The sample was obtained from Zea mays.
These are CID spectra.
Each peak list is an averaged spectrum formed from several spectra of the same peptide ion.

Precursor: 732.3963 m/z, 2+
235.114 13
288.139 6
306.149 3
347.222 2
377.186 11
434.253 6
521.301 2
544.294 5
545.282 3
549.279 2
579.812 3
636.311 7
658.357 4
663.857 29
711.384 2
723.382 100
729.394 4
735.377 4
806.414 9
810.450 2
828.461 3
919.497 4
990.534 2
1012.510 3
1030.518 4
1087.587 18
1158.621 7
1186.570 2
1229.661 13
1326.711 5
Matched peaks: 347.222 (y3+ +SLK), 434.253 (y4+ +S), 549.279 (y5+ +D), 636.311 (y6+ +S), 735.377 (y7+ +V), 806.414 (y8+ +A), 919.497 (y9+ +I), 990.534 (y10+ +A), 1087.587 (y11+ +P), 544.294 (y11++), 1158.621 (y12+ +A), 579.812 (y12++), 1229.661 (y13+ +A), 1326.711 (y14+ +P), 663.857 (y14++), 235.114 (b2+ +HP), 306.149 (b3+ +A), 377.186 (b4+ +A), 545.282 (b6+ +PA), 658.357 (b7+ +I), 729.394 (b8+ +A), 828.461 (b9+ +V), 1030.518 (b11+ +SD), 288.139 (b3-H2O+), 711.384 (b8-H2O+), 810.450 (b9-H2O+), 1012.510 (b11-H2O+), 1186.570 (b13-H2O+), 723.382 (p-H2O++), 521.301 (internal PAAPAI)
Call: HPAAPAIAVSDSSLK, very strong, 99%
Modified residues: none | Calculated mass: 1462.7780 Da | Protein: Phosphoenolpyruvate carboxykinase (ATP) (Q9SLZ0) | Position in protein: 129-143